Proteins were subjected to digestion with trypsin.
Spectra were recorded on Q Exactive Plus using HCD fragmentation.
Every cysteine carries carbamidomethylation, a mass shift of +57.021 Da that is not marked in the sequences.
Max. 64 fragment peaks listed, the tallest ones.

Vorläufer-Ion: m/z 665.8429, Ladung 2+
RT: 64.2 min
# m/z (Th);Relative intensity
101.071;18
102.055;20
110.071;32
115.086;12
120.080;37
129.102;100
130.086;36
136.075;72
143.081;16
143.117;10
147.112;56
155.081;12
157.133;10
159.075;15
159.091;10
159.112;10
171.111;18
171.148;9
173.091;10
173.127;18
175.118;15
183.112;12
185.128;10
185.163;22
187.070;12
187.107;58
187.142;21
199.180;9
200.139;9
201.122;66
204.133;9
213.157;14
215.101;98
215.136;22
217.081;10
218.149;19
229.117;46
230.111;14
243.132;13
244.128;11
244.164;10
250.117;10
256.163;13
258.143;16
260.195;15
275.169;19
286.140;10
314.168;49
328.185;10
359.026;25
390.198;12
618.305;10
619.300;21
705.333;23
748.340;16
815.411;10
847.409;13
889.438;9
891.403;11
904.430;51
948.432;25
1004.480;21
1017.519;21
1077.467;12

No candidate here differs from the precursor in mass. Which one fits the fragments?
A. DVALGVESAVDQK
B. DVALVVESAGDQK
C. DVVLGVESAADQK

Candidate C. Totals of matched b and y ions: 5 for A, 5 for B and 10 for C.

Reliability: secure, 99%
Fragment assignments:
101.071	Q immonium
102.055	E immonium
129.102	y1-H2O
130.086	y1-NH3
147.112	y1
187.107	a2
215.101	b2
230.111	internal SAA
258.143	y2-NH3
275.169	y2
286.140	internal GVE
314.168	b3
390.198	y3
619.300	y6
748.340	y7
847.409	y8
904.430	y9
1017.519	y10
Probable co-eluting peptide: AALEGWSGEDVAK, 2+, precursor 666.82. Ions: b2 143.081, y2 218.149, b3 256.163, y6 618.305, y7 705.333, y9 948.432